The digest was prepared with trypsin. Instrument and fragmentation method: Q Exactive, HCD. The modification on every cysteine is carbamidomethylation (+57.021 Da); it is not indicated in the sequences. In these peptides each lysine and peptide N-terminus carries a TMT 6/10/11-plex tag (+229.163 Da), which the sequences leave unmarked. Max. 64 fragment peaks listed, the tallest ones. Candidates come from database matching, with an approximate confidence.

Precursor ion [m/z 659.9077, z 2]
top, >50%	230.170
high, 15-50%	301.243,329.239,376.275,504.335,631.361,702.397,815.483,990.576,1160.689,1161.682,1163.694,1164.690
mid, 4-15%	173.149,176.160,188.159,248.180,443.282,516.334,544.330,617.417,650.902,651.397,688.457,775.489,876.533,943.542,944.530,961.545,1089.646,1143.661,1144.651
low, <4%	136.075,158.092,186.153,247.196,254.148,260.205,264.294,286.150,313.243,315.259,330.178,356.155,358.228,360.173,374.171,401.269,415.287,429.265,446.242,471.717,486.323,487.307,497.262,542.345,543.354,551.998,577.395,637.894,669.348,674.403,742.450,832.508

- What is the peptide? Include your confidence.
  VNTSALQK, probability 99%

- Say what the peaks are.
  whole tag at 230.170, y1 at 376.275, b5 at 702.397, y7 at 990.576, a1 at 301.243, b1 at 329.239, b6 at 815.483, y2 at 504.335, b4 at 631.361, b2 at 443.282, y3 at 617.417, y5 at 775.489, b7 at 943.542, b3 at 544.330, y4 at 688.457, y6 at 876.533, precursor-NH3++ at 651.397, precursor-H2O++ at 650.902, a3 at 516.334, a5 at 674.403, y2-H2O at 486.323, a2 at 415.287, y2-NH3 at 487.307

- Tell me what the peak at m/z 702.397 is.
  m/z 702.397 represents b5, namely the first 5 residues (VNTSA), charge 1+.